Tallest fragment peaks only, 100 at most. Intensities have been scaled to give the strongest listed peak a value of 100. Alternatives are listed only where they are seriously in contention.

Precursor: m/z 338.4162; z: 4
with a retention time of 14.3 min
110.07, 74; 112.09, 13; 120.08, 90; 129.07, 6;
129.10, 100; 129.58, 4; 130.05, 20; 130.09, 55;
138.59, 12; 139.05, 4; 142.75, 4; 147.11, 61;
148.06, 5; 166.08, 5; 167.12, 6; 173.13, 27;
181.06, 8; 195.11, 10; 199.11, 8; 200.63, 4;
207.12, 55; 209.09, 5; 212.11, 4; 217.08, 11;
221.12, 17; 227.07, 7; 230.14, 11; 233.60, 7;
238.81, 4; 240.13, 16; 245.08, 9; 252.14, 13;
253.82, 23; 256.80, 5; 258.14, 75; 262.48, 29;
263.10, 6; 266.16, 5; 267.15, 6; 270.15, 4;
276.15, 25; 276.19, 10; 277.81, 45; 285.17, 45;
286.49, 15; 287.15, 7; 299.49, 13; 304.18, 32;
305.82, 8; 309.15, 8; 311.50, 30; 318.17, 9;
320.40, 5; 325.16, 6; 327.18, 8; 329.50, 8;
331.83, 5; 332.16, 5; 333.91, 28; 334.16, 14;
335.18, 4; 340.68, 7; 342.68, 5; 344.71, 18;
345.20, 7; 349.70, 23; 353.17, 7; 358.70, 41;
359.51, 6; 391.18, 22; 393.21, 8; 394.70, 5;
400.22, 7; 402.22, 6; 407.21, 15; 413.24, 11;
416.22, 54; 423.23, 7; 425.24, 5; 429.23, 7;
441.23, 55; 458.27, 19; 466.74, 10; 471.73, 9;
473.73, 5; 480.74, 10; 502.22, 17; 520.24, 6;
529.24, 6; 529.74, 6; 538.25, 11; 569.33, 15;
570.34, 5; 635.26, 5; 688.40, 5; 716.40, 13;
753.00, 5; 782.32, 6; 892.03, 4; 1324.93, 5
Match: RFHKFDEDEK [confident]
Formula: C60H87N17O19; Calculated monoisotopic mass: 1349.6364 Da; Error: -0.5 ppm; Cleavages seen: 8 of 9; From protein: Glycerol-3-phosphate dehydrogenase, mitochondrial (Gpd2, Q64521); Residues: 631-640; Species: Mus musculus; Observed mass: 1349.636 Da
Fragment ions: imm H (110.07), imm R-NH3 (112.09), imm F (120.08), y1-H2O (129.10), y2-H2O^2 (129.58), y1-NH3 (130.09), y1 (147.11), b3-H2O^2 (212.11), internal-DE-CO (217.08), b3^2 (221.12), internal-DE-H2O (227.07), internal-DE (245.08), y2-H2O (258.14), internal-FD (263.10), internal-HK (266.16), b6^3 (277.81), b4^2 (285.17), b2-NH3 (287.15), b2 (304.18), precursor-H2O^4 (333.91), precursor-H2O^4 M+1 (334.16), b5-H2O^2 (349.70), b5^2 (358.70), y3 (391.18), b6-H2O^2 (407.21), a3 (413.24), b6^2 (416.22), b3-H2O (423.23), b3 (441.23), b7-H2O^2 (471.73), b7^2 (480.74), y4-H2O (502.22), b8-H2O^2 (529.24), b8-NH3^2 (529.74), b8^2 (538.25), b4 (569.33), y5 (635.26), a5 (688.40), b5 (716.40), y6 (782.32)

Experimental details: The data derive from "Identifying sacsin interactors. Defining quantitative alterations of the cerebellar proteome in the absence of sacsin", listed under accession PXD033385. Species in the dataset: Homo sapiens and Mus musculus. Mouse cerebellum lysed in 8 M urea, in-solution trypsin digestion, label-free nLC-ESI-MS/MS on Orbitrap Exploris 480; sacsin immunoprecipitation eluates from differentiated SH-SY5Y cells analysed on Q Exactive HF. Recorded for this sample: strain: C57BL/6; material: cerebellum; genotype: wild type; extract: whole tissue lysate (8 M urea); method: Orbitrap Exploris 480. Cleavage enzyme: trypsin. Method used for fragmentation: HCD.